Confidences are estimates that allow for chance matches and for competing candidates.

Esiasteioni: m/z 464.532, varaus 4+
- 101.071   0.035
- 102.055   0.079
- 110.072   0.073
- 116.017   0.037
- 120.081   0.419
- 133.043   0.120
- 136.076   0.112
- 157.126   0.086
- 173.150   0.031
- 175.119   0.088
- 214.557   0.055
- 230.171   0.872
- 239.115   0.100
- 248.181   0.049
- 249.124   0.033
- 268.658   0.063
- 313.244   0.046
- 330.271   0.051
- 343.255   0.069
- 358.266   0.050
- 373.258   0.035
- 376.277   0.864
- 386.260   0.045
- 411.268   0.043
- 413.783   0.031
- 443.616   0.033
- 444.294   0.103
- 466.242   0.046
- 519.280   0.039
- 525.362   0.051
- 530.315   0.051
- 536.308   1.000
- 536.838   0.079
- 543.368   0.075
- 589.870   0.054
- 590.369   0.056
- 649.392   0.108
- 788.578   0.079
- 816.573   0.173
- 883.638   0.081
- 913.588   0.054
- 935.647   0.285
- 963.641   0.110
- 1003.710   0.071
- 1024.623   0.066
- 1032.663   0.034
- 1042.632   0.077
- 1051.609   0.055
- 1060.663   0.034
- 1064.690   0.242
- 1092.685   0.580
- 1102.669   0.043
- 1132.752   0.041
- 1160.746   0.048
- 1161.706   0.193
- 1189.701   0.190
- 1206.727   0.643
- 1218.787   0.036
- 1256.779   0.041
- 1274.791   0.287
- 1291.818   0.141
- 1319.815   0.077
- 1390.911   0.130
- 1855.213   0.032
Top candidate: (tmt)-KTK(tmt)FENLC(cam)K(tmt)
Confidence: low, 50%
Other possibilities: K(tmt)TK(tmt)FENLC(cam)K(tmt) [low, 40%]
The doubt is over which residue is modified.
Labelled peaks under the best match:
- 101.071   0.035 <?>
- 102.055   0.079 <E immonium>
- 110.072   0.073 <?>
- 116.017   0.037 <?>
- 120.081   0.419 <F immonium>
- 133.043   0.120 <C(cam) immonium>
- 136.076   0.112 <?>
- 157.126   0.086 <?>
- 173.150   0.031 <?>
- 175.119   0.088 <?>
- 214.557   0.055 <?>
- 230.171   0.872 <whole tag>
- 239.115   0.100 <?>
- 248.181   0.049 <?>
- 249.124   0.033 <?>
- 268.658   0.063 <y2^2+>
- 313.244   0.046 <?>
- 330.271   0.051 <a1>
- 343.255   0.069 <?>
- 358.266   0.050 <b1>
- 373.258   0.035 <?>
- 376.277   0.864 <y1>
- 386.260   0.045 <?>
- 411.268   0.043 <?>
- 413.783   0.031 <?>
- 443.616   0.033 <?>
- 444.294   0.103 <?>
- 466.242   0.046 <?>
- 519.280   0.039 <y2-17>
- 525.362   0.051 <?>
- 530.315   0.051 <?>
- 536.308   1.000 <y2>
- 536.838   0.079 <?>
- 543.368   0.075 <?>
- 589.870   0.054 <?>
- 590.369   0.056 <?>
- 649.392   0.108 <y3>
- 788.578   0.079 <a3>
- 816.573   0.173 <b3>
- 883.638   0.081 <?>
- 913.588   0.054 <?>
- 935.647   0.285 <a4>
- 963.641   0.110 <b4>
- 1003.710   0.071 <?>
- 1024.623   0.066 <?>
- 1032.663   0.034 <?>
- 1042.632   0.077 <?>
- 1051.609   0.055 <?>
- 1060.663   0.034 <?>
- 1064.690   0.242 <a5>
- 1092.685   0.580 <b5>
- 1102.669   0.043 <?>
- 1132.752   0.041 <?>
- 1160.746   0.048 <?>
- 1161.706   0.193 <?>
- 1189.701   0.190 <b6-17>
- 1206.727   0.643 <b6>
- 1218.787   0.036 <?>
- 1256.779   0.041 <?>
- 1274.791   0.287 <?>
- 1291.818   0.141 <a7>
- 1319.815   0.077 <b7>
- 1390.911   0.130 <?>
- 1855.213   0.032 <?>

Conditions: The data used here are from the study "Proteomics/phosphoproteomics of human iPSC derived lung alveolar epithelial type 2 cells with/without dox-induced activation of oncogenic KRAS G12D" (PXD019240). The sample was taken from Homo sapiens. The sample: strain: iPSC line with NKX2-1 GFP and SFTPC tdTomato reporters; material: iPSC-derived alveolar epithelial type 2 cells; genotype: doxycycline-inducible KRAS G12D in AAVS1; extract: whole proteome; tmt mix: doxycycline vs vehicle. Digestion was done with trypsin. The experiment used Q Exactive HF-X as its mass spectrometer. The peak lists were processed by MaxQuant, which moves fragments of known charge to their 1+ m/z.